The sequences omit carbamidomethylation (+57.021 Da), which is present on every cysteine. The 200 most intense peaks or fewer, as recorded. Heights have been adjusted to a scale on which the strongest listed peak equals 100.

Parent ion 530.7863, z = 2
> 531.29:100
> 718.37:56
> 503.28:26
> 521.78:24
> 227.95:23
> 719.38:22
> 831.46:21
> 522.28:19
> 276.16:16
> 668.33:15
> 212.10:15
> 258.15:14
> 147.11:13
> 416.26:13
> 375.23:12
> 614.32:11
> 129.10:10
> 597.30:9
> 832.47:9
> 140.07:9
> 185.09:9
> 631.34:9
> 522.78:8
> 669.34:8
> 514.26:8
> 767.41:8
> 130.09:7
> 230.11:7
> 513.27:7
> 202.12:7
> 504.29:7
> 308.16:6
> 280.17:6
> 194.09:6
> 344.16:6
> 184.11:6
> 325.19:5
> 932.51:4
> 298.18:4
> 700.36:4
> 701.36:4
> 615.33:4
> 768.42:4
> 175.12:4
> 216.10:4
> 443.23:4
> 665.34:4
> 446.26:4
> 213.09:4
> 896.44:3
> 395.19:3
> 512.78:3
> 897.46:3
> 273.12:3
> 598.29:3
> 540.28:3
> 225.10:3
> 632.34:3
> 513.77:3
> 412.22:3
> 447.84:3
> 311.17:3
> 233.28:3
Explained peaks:
147.11,y1 +K
276.16,y2 +E
375.23,y3 +V
446.26,y4 +A
503.28,y5 +G
631.34,y6 +Q
718.37,y7 +S
831.46,y8 +I
932.51,y9 +T
230.11,b2 +QT
129.10,y1-H2O
130.09,y1-NH3
258.15,y2-H2O
614.32,y6-NH3
700.36,y7-H2O
212.10,b2-H2O
213.09,b2-NH3
325.19,b3-H2O
412.22,b4-H2O
540.28,b5-H2O
597.30,b6-H2O
668.33,b7-H2O
767.41,b8-H2O
896.44,b9-H2O
202.12,a2
521.78,precursor-H2O^2
216.10,internal-SQ
273.12,internal-SQG
344.16,internal-SQGA
504.29,y5 isotope
522.28,precursor-H2O^2 isotope
522.78,precursor-H2O^2 2nd isotope
615.33,y6-NH3 isotope
632.34,y6 isotope
669.34,b7-H2O isotope
719.38,y7 isotope
832.47,y8 isotope
Possible peptides:
1. QTISQGAVEK, probability 99%
Modified residues: none | Theoretical neutral mass: 1059.5560 Da | Precursor mass error: +1.9 ppm | Intensity explained: 62% | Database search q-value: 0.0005 | Precursor neutral mass: 1059.558 Da

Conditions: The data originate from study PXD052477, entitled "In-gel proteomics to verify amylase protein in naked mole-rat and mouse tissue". The study's record names Mus musculus and Heterocephalus glaber. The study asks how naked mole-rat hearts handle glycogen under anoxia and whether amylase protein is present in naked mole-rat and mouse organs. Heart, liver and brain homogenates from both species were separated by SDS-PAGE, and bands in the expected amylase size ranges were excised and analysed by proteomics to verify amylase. Sample conditions: extract: in-gel tryptic digest. Proteins were digested with trypsin. Peptides were fragmented with HCD and the spectra were recorded on Orbitrap Exploris 480.